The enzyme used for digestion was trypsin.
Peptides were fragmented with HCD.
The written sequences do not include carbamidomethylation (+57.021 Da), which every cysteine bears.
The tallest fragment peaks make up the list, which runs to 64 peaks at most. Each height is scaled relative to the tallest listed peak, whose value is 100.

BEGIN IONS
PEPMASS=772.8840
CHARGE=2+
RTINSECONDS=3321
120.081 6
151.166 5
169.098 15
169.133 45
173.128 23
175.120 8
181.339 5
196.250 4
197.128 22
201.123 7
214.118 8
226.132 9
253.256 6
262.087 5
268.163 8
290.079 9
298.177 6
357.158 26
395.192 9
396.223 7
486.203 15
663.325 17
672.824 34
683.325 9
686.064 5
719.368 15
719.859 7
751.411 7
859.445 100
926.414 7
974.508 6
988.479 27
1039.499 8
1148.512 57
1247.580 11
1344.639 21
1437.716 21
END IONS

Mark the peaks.
175.120 (y1 +R), 663.325 (y6), 859.445 (y8 +PV), 988.479 (y9 +E), 1148.512 (y10 +C), 1247.580 (y11 +V), 1344.639 (y12 +P), 672.824 (y12^2), 201.123 (b2 +SL), 298.177 (b3 +P), 173.128 (a2), 169.133 (internal PV-28), 197.128 (internal PV), 262.087 (internal CE-28), 290.079 (internal CE), 357.158 (internal PVC), 486.203 (internal PVCE)

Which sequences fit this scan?
SLPVCEPVCGLSAR
Reliability: very strong, 99%

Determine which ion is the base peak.
The peak at m/z 859.445 is assigned to y8, which represents the last 8 residues (PVCGLSAR), charge 1+.

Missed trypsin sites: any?
No missed sites.

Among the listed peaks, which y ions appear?
y1, y6, y8, y9, y10, y11 and y12.